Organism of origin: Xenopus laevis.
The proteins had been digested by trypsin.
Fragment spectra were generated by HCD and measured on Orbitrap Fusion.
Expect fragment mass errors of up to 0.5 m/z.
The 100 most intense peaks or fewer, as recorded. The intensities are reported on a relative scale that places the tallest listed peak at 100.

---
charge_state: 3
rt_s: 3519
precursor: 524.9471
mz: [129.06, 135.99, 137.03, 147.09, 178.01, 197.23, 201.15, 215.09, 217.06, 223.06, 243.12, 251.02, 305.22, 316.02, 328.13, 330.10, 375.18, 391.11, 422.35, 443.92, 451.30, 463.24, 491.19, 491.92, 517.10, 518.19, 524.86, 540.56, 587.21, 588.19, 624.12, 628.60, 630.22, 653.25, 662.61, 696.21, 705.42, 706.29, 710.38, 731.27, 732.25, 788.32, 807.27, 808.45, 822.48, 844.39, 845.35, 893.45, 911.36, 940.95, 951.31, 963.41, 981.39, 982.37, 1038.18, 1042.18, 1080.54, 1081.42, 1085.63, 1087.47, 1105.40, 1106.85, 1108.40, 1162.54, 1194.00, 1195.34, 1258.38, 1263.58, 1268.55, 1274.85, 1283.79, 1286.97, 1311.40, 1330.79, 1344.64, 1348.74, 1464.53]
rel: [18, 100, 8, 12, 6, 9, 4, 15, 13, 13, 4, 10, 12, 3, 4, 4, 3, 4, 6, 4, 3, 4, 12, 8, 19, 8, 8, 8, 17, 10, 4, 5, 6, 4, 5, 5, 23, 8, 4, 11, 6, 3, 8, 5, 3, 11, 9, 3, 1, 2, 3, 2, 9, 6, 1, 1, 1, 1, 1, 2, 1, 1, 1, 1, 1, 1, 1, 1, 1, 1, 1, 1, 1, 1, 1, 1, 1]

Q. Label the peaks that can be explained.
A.
  147.09 y1 +K
  305.22 y3 +GT
  517.10 y5 +PD
  630.22 y6 +L
  731.27 y7 +T
  844.39 y8 +L
  981.39 y9 +H
  491.19 y9++
  328.13 y9+++
  1080.54 y10 +V
  540.56 y10++
  705.42 y13++ +SEI
  251.02 b2 +YS
  1268.55 b11
  129.06 y1-H2O
  696.21 y13-H2O++
  463.24 b8-H2O++
  223.06 a2
  135.99 Imm-Y
  518.19 y5 M+1
  732.25 y7 M+1
  982.37 y9 M+1

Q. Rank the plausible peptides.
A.
* YSEIVHLTLPDGTK | 99%